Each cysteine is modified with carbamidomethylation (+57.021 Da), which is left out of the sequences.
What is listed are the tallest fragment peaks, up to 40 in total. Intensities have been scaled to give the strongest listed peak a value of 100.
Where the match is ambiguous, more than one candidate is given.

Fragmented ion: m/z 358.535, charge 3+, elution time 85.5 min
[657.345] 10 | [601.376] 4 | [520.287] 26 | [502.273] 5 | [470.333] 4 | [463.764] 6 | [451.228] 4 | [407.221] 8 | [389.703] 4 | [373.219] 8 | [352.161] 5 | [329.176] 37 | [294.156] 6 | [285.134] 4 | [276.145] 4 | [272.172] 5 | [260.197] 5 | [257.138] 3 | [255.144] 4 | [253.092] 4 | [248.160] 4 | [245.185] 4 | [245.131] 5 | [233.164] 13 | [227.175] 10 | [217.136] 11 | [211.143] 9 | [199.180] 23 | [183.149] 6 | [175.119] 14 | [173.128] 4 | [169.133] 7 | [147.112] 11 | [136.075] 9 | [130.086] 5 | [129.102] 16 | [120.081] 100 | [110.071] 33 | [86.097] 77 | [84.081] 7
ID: FLGVHFTPR
Estimated confidence: 99%
Mods: none; Matched intensity: 68%; Bonds covered: 7 of 8; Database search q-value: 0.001; From protein: L-2-hydroxyglutarate dehydrogenase, mitochondrial (L2hgdh, Q91YP0); Location: 311-319; Taxon: Mus musculus; Peptide ends: one end was not made by the enzyme; Stretches of unproven order: G3-V4
Marked peaks:
[657.345] 10 (y5) | [601.376] 4 (none) | [520.287] 26 (y4) | [502.273] 5 (y4-H2O) | [470.333] 4 (none) | [463.764] 6 (y8 2+) | [451.228] 4 (none) | [407.221] 8 (y7 2+) | [389.703] 4 (none) | [373.219] 8 (y3) | [352.161] 5 (none) | [329.176] 37 (y5 2+) | [294.156] 6 (internal GVH) | [285.134] 4 (internal HF) | [276.145] 4 (none) | [272.172] 5 (y2) | [260.197] 5 (none) | [257.138] 3 (internal HF-CO) | [255.144] 4 (y2-NH3) | [253.092] 4 (none) | [248.160] 4 (none) | [245.185] 4 (none) | [245.131] 5 (none) | [233.164] 13 (a2) | [227.175] 10 (none) | [217.136] 11 (none) | [211.143] 9 (none) | [199.180] 23 (none) | [183.149] 6 (none) | [175.119] 14 (y1) | [173.128] 4 (none) | [169.133] 7 (none) | [147.112] 11 (none) | [136.075] 9 (none) | [130.086] 5 (none) | [129.102] 16 (none) | [120.081] 100 (F immonium) | [110.071] 33 (H immonium) | [86.097] 77 (L/I immonium) | [84.081] 7 (none)

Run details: Sample from Mus musculus. The sample: genotype: wild type. Proteins were proteolysed with trypsin. Note that the data were acquired on Q Exactive Plus with HCD fragmentation.